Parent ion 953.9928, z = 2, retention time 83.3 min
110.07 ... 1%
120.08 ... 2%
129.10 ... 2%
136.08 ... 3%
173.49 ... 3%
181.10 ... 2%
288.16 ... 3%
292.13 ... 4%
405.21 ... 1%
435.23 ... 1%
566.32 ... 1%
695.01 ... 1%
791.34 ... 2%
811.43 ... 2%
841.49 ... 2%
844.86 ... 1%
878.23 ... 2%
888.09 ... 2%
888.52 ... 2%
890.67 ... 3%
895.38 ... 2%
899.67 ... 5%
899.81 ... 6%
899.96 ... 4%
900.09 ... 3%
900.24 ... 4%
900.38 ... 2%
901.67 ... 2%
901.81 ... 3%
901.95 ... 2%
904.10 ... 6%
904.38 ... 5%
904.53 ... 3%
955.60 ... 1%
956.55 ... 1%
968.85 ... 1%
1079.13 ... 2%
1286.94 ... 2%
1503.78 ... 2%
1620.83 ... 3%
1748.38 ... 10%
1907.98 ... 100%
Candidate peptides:
* YQIPEM(ox)ARLPSVAFPTA	90%
Mods: oxidation on M6; Cleavages seen: 4 of 16; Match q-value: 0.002; Source protein: Neurogenic locus notch homolog protein 2 (NOTCH2, Q04721); Protein's organism: Homo sapiens; Measured neutral mass: 1905.971 Da
Identified fragments:
110.07 ... 1% <?>
120.08 ... 2% <imm. F>
129.10 ... 2% <?>
136.08 ... 3% <imm. Y>
173.49 ... 3% <?>
181.10 ... 2% <?>
288.16 ... 3% <y3>
292.13 ... 4% <b2>
405.21 ... 1% <b3>
435.23 ... 1% <y4>
566.32 ... 1% <?>
695.01 ... 1% <?>
791.34 ... 2% <?>
811.43 ... 2% <?>
841.49 ... 2% <?>
844.86 ... 1% <?>
878.23 ... 2% <?>
888.09 ... 2% <?>
888.52 ... 2% <?>
890.67 ... 3% <?>
895.38 ... 2% <?>
899.67 ... 5% <?>
899.81 ... 6% <?>
899.96 ... 4% <?>
900.09 ... 3% <?>
900.24 ... 4% <?>
900.38 ... 2% <?>
901.67 ... 2% <?>
901.81 ... 3% <?>
901.95 ... 2% <?>
904.10 ... 6% <?>
904.38 ... 5% <?>
904.53 ... 3% <?>
955.60 ... 1% <?>
956.55 ... 1% <?>
968.85 ... 1% <?>
1079.13 ... 2% <?>
1286.94 ... 2% <?>
1503.78 ... 2% <?>
1620.83 ... 3% <?>
1748.38 ... 10% <?>
1907.98 ... 100% <?>

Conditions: The analysed material came from Homo sapiens. The sample: run type: fraction series; strain: SK-N-MC expressing HLA-A*02:01; material: cells; health: Ewing sarcoma; treatment: untreated; extract: HLA class I peptides (bb7.2 immunoprecipitation); fraction: 6. Measurement was carried out with no protease digestion. For these measurements the instrument was Orbitrap Fusion.